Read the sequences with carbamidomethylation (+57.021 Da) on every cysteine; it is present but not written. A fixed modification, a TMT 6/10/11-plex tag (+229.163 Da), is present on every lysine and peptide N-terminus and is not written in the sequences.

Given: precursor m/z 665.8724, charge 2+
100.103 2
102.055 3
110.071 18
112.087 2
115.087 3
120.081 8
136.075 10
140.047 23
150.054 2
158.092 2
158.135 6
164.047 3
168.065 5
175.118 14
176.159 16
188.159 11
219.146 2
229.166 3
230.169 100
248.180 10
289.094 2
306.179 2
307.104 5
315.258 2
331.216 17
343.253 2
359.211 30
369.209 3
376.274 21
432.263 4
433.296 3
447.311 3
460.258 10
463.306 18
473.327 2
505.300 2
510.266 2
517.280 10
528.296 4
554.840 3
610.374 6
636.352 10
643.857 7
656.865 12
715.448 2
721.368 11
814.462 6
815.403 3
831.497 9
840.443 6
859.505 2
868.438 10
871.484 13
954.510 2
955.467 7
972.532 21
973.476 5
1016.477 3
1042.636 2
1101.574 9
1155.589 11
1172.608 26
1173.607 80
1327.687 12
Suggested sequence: ETGFGFSK
Probability correct: 99%
Modifications: only the fixed ones; Formula: C56[13C]8H97N11[15N]2O17; Calculated mass: 1329.7334 Da; Mass error: -2.4 ppm; Intensity explained: 47%; Cleavages seen: 6 of 7; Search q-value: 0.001; Species: Nematostella vectensis; Precursor neutral mass: 1329.730 Da; Residues whose order the peaks leave open: F4-G5
Identified fragments: Imm-E 102.055; Imm-F 120.081; cleaved tag 230.169; a1 331.216; b1 359.211; y1 376.274; a2 432.263; b2 460.258; y2 463.306; b3 517.280; y3 610.374; prec-H2O^2 656.865; b5 721.368; y5 814.462; a6 840.443; b6 868.438; y6 871.484; b7 955.467; y7 972.532

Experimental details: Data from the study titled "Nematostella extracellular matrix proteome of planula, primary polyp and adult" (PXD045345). The analysed material came from Nematostella vectensis. The sample: material: decellularized mesoglea (extracellular matrix). The enzyme used for digestion was trypsin. The mass spectrometer was Q Exactive.